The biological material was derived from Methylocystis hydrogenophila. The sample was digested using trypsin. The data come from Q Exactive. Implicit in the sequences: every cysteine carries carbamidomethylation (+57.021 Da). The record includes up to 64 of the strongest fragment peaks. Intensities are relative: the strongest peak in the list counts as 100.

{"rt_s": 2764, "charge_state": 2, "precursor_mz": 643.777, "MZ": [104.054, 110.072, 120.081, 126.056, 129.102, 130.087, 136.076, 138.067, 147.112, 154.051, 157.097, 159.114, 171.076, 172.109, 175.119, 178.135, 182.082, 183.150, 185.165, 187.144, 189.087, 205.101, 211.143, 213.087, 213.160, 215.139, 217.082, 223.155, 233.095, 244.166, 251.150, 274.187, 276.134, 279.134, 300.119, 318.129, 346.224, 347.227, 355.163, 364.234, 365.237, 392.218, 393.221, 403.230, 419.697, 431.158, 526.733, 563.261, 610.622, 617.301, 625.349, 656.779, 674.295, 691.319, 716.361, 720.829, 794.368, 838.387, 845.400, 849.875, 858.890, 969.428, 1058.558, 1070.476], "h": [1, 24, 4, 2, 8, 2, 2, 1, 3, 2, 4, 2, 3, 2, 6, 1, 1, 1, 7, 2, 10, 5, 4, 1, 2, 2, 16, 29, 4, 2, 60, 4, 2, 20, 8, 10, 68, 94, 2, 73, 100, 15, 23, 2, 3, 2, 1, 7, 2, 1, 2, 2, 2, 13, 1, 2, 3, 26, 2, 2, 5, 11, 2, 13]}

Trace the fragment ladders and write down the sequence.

At charge 2+, a precursor m/z of 643.777 gives a neutral mass of 1285.539 Da.

y series, read from the C-terminus, starting from water plus a proton (19.018):
y1 175.119: +156.101 = R
y2 274.187: +99.068 = V
y3 403.230: +129.043 = E
y4 563.261: +160.031 = C(+57.02)
y5 691.319: +128.058 = Q
y6 838.387: +147.068 = F
y7 969.428: +131.041 = M
y8 1070.476: +101.048 = T
Taking the last y ion from MH+ leaves 216.07 = possibly D + T, or E + S (order not shown)

From the N-terminus, the b series, with one proton (1.007) as its origin:
b2 217.082: +216.075 = possibly D + T, or E + S (order not shown)
b3 318.129: +101.047 = T

From these steps alone: [216.075 Da]TMFQCEVR.

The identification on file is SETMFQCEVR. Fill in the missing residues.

- SE: calculated 216.075, observed 216.075
Calculated mass 1285.543 Da; observed 1285.539 Da.

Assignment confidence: 99%
Annotated peaks:
- 175.119: y1
- 274.187: y2
- 403.230: y3
- 563.261: y4
- 691.319: y5
- 838.387: y6
- 419.697: y6++
- 969.428: y7
- 1070.476: y8
- 217.082: b2
- 318.129: b3
- 674.295: y5-NH3
- 526.733: y8-H2O++
- 300.119: b3-H2O
- 431.158: b4-H2O
- 189.087: a2
- 104.054: immonium M
- 120.081: immonium F